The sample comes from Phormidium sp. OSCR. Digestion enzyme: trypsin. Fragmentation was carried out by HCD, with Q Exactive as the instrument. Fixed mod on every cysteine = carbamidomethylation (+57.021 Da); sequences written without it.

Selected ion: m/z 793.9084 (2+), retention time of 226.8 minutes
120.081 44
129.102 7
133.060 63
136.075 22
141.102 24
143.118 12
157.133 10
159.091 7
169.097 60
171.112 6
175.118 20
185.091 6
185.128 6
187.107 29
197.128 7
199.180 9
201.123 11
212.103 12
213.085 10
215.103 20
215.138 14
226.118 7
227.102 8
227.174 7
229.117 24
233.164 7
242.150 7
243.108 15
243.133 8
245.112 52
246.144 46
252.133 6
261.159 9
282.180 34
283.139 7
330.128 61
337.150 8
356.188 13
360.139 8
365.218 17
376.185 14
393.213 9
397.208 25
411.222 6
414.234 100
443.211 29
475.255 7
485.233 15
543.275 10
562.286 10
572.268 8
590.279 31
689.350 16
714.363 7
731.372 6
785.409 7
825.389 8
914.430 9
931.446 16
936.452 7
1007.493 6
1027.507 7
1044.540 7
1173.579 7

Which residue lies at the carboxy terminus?
It is asparagine (N).

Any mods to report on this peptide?
None.

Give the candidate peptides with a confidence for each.
* DVDLFVNQIEPALN	99%

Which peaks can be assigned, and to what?
120.081: imm(F), 133.060: y1, 141.102: PA-CO internal, 157.133: AL-CO internal, 169.097: PA internal, 185.128: AL internal, 187.107: a2, 215.103: b2, 215.138: IE-CO internal, 227.102: EP internal, 229.117: y2-NH3, 233.164: LF-CO internal, 242.150: QI internal, 243.108: NQ internal, 243.133: IE internal, 246.144: y2, 261.159: LF internal, 282.180: PAL internal, 330.128: b3, 376.185: DLF internal, 397.208: y4-NH3, 411.222: IEPA internal, 414.234: y4, 443.211: b4, 475.255: VDLF internal, 485.233: NQIE internal, 543.275: y5, 562.286: a5, 572.268: b5-H2O, 590.279: b5, 689.350: b6, 914.430: b8-NH3, 931.446: b8, 1027.507: b9-NH3, 1044.540: b9, 1173.579: b10

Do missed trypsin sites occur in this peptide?
None were missed.

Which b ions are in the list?
b2, b3, b4, b5, b6, b8, b9 and b10.

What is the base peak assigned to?
The ion observed at m/z 414.234 is y4. It represents the last 4 residues (PALN), charge 1+.